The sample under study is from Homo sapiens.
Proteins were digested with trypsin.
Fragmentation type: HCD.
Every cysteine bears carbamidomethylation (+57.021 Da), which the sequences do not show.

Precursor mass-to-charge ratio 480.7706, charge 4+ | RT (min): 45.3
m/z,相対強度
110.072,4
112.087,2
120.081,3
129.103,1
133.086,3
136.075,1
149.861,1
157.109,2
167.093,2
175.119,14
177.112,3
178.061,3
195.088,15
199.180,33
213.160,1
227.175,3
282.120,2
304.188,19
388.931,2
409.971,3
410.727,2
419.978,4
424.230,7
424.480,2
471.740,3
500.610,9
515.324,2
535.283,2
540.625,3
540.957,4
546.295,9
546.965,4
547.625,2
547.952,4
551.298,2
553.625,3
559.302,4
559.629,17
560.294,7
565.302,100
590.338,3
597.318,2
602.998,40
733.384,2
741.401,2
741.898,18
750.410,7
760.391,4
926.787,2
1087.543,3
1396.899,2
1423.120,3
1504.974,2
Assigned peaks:
Imm-H 110.072
Imm-R-NH3 112.087
Imm-Y 136.075
y1-H2O+ 157.109
internal-GH-CO 167.093
y1+ 175.119
internal-GH 195.088
a2+ 199.180
b2+ 227.175
internal-GHS 282.120
y4++ 304.188
y12++++ 409.971
y13++++ 424.230
y13++++ iso1 424.480
y11+++ 500.610
y12+++ 546.295
y13+++ 565.302
y4-NH3+ 590.338
y14+++ 602.998
y11-H2O++ 741.401
y11-NH3++ 741.898
y11++ 750.410
Ranking:
* LLGHSLRYMLELYRR, fairly confident, 90%
Intensity explained: 74%
Measured neutral mass: 1919.053 Da